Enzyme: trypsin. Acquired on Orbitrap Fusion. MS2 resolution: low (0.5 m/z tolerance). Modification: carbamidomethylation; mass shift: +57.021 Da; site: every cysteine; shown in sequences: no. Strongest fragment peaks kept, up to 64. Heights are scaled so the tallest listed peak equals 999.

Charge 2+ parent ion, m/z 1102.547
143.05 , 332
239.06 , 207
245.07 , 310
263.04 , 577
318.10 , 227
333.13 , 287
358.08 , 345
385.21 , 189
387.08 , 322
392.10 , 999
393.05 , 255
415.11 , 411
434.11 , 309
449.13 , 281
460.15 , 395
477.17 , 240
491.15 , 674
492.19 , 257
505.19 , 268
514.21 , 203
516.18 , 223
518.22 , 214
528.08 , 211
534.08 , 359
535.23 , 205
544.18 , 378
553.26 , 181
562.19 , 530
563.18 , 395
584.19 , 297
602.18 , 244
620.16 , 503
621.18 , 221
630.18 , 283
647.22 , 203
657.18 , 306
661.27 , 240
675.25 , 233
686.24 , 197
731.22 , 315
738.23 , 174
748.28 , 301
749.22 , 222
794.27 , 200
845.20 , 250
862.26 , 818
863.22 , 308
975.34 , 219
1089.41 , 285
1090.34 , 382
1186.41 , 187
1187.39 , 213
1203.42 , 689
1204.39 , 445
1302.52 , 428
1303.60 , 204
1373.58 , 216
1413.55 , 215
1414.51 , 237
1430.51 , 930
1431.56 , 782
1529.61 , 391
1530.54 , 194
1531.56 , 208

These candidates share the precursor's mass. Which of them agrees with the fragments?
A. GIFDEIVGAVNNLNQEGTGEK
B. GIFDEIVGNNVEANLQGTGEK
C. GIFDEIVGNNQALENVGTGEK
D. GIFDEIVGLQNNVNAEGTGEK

GIFDEIVGAVNNLNQEGTGEK, option A. How many b and y ions does each candidate match? 17 for A, 10 for B, 11 for C and 11 for D.

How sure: 99%
Assigned peaks:
- 143.05: a2
- 318.10: b3
- 333.13: y3
- 415.11: b4-H2O
- 434.11: y4
- 491.15: y5
- 492.19: y5 M+1
- 544.18: b5-H2O
- 562.19: b5
- 602.18: y6-H2O or y11++
- 620.16: y6
- 621.18: y6 M+1
- 647.22: a6
- 657.18: b6-H2O
- 675.25: b6
- 731.22: y7-NH3
- 748.28: y7
- 845.20: y8-NH3
- 862.26: y8
- 863.22: y8 M+1
- 975.34: y9
- 1089.41: y10
- 1186.41: y11-NH3
- 1203.42: y11
- 1204.39: y11 M+1
- 1302.52: y12
- 1303.60: y12 M+1
- 1373.58: y13
- 1413.55: y14-NH3
- 1414.51: y14-NH3 M+1
- 1430.51: y14
- 1431.56: y14 M+1
- 1529.61: y15
- 1530.54: y15 M+1